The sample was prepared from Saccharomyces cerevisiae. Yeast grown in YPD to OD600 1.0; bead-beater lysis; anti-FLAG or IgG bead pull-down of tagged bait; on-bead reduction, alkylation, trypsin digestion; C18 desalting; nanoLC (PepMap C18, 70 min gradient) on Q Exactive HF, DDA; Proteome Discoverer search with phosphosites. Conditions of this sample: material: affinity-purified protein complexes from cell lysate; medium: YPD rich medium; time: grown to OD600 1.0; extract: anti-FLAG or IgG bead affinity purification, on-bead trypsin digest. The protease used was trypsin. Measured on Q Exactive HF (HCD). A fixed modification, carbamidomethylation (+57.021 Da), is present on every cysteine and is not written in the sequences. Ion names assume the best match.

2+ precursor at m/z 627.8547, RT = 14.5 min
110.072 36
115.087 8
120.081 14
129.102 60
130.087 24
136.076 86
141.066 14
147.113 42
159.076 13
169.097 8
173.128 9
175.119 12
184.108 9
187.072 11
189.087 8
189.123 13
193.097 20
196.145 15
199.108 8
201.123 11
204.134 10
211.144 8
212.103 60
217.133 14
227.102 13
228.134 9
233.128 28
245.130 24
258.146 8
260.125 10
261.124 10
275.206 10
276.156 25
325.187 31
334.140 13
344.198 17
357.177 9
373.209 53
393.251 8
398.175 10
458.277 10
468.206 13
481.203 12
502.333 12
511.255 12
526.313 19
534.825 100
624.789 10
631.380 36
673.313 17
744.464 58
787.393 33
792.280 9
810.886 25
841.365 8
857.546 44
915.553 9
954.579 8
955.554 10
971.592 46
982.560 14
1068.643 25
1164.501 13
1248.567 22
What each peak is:
ion	m/z
y1 +K	147.113
y2 +K	275.206
y4 +NL	502.333
y5 +E	631.380
y6 +I	744.464
y7 +L	857.546
y8 +N	971.592
y9 +P	1068.643
y9++	534.825
b2 +AD	187.072
b5 +PNL	511.255
y1-H2O	129.102
y1-NH3	130.087
y9-NH3++	526.313
a2	159.076
PNL internal	325.187
IEN internal	357.177
First choice: ADPNLIENLKK
Match confidence: confident
Modifications: none
Molecular formula: C55H95N15O18
Calculated monoisotopic mass: 1253.6980 Da
Error: -2.5 ppm
Matched intensity: 41%
Cleavages seen: 8 of 10
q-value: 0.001
From protein: Heat shock protein STI1 (STI1, P15705)
Location: 137-147
Precursor neutral mass: 1253.695 Da
Order not fixed by the main ion series: A1-D2, N8-L9